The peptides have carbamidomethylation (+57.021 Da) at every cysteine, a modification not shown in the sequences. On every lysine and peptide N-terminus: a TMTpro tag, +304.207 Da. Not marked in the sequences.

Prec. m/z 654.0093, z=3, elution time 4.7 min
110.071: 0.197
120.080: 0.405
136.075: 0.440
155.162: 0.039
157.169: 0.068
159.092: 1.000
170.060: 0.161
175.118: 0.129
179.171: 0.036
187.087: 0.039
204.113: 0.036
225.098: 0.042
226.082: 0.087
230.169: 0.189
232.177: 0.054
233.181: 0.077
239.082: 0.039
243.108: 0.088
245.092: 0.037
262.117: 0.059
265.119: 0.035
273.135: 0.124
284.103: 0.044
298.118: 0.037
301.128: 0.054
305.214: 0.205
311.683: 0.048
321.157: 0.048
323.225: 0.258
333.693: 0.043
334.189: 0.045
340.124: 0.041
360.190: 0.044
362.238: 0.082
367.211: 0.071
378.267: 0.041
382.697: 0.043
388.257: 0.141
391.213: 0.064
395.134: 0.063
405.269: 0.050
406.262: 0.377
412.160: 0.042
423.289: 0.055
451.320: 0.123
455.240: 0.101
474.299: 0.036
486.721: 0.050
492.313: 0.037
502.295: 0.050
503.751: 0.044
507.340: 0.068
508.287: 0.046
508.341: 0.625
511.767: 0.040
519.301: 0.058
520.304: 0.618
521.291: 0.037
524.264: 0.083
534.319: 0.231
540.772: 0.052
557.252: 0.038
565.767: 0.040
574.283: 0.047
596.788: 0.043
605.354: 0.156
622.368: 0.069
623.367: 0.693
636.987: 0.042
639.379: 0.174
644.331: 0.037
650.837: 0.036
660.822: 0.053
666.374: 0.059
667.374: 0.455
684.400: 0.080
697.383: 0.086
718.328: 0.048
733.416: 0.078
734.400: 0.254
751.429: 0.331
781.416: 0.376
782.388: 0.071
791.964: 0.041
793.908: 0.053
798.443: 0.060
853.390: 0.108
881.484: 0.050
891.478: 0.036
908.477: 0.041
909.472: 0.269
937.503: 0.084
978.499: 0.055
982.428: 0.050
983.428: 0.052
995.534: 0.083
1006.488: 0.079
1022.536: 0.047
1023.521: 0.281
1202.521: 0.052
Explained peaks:
- y1 +K, 451.320
- y2 +G, 508.341
- y3 +D, 623.367
- y4 +Q, 751.429
- y5 +W, 937.503
- b1 +T, 406.262
- b2 +N, 520.304
- b3 +F, 667.374
- b4 +N, 781.416
- b5 +Q, 909.472
- b6 +N, 1023.521
- y3-H2O, 605.354
- y4-H2O, 733.416
- y4-NH3, 734.400
- y4-H2O 2+, 367.211
- b2-H2O, 502.295
- b6-NH3, 1006.488
- a1, 378.267
- a2, 492.313
- a3, 639.379
- a5, 881.484
- internal NQ, 243.108
- internal NF, 262.117
- internal NW-CO, 273.135
- internal NW, 301.128
- F immonium, 120.080
- W immonium, 159.092
- tag ion, 305.214
Leading candidate: TNFNQNWQDGK
ID confidence: firm
PTMs: only the fixed ones; Explained intensity: 58%; From protein: Filamin-B (FLNB, O75369); Protein's organism: Homo sapiens; Specificity: one end was not made by the enzyme; Order not shown by the fragments: none

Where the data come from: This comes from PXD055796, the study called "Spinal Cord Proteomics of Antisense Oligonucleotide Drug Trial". The sample analysed here came from Homo sapiens. Sample conditions: run type: fraction series; material: spinal cord tissue; extract: high-pH reversed-phase peptide fraction; fraction: 87. The enzyme used for digestion was trypsin. Fragmentation was carried out by HCD, with Orbitrap Astral as the instrument.